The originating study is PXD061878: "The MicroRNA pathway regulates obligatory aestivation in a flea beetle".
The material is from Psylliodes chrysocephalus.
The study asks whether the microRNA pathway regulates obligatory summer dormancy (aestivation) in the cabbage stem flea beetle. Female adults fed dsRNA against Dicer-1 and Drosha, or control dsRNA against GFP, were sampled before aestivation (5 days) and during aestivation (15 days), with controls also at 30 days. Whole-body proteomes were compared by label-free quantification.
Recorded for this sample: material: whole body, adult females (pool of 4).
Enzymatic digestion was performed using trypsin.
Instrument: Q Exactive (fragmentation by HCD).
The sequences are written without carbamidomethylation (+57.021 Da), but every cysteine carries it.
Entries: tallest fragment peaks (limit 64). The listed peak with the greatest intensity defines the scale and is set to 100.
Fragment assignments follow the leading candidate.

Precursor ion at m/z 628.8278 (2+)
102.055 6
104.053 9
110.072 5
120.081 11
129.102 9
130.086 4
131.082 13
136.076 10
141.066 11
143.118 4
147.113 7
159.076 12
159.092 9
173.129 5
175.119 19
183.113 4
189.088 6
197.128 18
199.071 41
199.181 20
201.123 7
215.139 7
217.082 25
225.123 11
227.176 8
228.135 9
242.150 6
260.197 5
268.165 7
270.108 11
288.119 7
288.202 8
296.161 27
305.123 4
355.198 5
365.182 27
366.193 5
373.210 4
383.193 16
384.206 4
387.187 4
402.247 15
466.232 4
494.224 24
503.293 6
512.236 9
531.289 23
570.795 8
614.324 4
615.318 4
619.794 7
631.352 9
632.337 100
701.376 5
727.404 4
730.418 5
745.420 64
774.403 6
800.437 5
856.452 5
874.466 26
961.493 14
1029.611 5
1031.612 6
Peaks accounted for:
175.119  y_1 +R
288.202  y_2 +L
402.247  y_3 +N
531.289  y_4 +E
632.337  y_5 +T
745.420  y_6 +I
373.210  y_6^2
874.466  y_7 +E
961.493  y_8 +S
225.123  b_2 +(-17.03)-QI
296.161  b_3 +A
383.193  b_4 +S
512.236  b_5 +E
614.324  y_5-H2O
727.404  y_6-H2O
856.452  y_7-H2O
365.182  b_4-H2O
494.224  b_5-H2O
197.128  a_2
268.165  a_3
355.198  a_4
131.082  AS-CO internal
141.066  AS-H2O internal
159.076  AS internal
189.088  SE-CO internal
199.071  SE-H2O internal
215.139  IT internal
217.082  SE internal
228.135  NL internal
270.108  ASE-H2O internal
288.119  ASE internal
102.055  Imm-E
Best candidate: (-17.03)-QIASEITENLR
Reliability: firm
Modifications: cyclisation to pyroglutamate on the N-terminus; Monoisotopic mass: 1255.6408 Da; Precursor error: +0.2 ppm; Matched intensity: 73%; From protein: C-1-tetrahydrofolate synthase, cytoplasmic (PSYICH_LOCUS15104, A0A9P0GLG2); Position in protein: 42-52; Taxon: Psylliodes chrysocephalus; Stretches of unproven order: Q1-I2